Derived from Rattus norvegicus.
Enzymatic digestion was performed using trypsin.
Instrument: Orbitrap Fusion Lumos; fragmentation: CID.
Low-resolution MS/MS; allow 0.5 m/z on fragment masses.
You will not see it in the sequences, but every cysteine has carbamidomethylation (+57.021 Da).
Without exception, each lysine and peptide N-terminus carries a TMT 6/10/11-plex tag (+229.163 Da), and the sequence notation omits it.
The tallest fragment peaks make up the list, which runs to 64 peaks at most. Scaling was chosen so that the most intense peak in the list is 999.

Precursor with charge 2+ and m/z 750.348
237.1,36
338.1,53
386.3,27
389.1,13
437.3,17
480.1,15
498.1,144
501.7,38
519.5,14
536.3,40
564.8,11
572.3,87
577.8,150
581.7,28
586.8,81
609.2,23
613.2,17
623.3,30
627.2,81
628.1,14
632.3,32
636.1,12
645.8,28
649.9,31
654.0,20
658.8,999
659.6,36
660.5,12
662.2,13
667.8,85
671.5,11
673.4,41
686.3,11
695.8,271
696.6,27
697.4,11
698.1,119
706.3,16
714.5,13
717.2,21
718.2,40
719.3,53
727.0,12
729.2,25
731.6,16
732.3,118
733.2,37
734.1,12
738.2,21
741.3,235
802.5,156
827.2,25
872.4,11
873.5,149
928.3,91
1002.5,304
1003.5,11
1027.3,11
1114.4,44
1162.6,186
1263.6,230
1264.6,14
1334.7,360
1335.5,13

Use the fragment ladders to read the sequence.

In neutral form, the 2+ precursor at m/z 750.348 has a mass of 1498.681 Da.

y series | from C-terminus | start H2O + H+ (19.018):
y2 237.1: +218.1 = a gap that fits A + F, or A + M(+15.99), or M + S (order open)
y3 338.1: +101.0 = T
y4 498.1: +160.0 = C(+57.02)
y5 627.2: +129.1 = E
y6 698.1: +70.9 = A
y7 827.2: +129.1 = E
y8 928.3: +101.1 = T
y(n) 1114.4: +186.1 = a gap that fits W, or A + D, or E + G, or S + V (order open)
MH+ minus the last y ion: 385.3 = a gap that fits R, or G + V, after taking off the terminal +229.16 (order open)

b series from the N-terminal end, starting value H+ (1.007):
b(n) 386.3: +385.3 = a gap that fits R, or G + V, after taking off the terminal +229.16 (order open)
b(n) 572.3: +186.0 = a gap that fits W, or A + D, or E + G, or S + V (order open)
b(n) 673.4: +101.1 = T
b(n) 802.5: +129.1 = E
b(n) 873.5: +71.0 = A
b(n) 1002.5: +129.0 = E
b(n) 1162.6: +160.1 = C(+57.02)
b(n) 1263.6: +101.0 = T
b(n) 1334.7: +71.1 = A
The whole peptide (MH+ - H2O) lies 147.0 above the last b ion, matching perhaps F, or M(+15.99)

Reading, N- to C-terminus: (385.3 Da)(186.0 Da)TEAECTA(147.0 Da) (unresolved stretches are given as masses).

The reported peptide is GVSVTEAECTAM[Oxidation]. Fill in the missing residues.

- [TMT6plex]-GV: calculated 385.253, observed 385.3
- SV: calculated 186.100, observed 186.0
- M[Oxidation]: calculated 147.035, observed 147.0
The peptide's calculated mass is 1498.685 Da.

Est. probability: 99%
Fragment ions: 1334.7 b11, 1002.5 b8, 741.3 parent-18^2+, 1263.6 b10, 1162.6 b9, 802.5 b6, 873.5 b7, 498.1 y4, 698.1 y6, 928.3 y8, 572.3 b4, 627.2 y5, 338.1 y3, 1114.4 y10, 673.4 b5, 237.1 y2, 386.3 b2, 827.2 y7, 609.2 y5-18, 1264.6 b10 iso1, 628.1 y5 iso1, 1335.5 b11 iso1, 1003.5 b8 iso1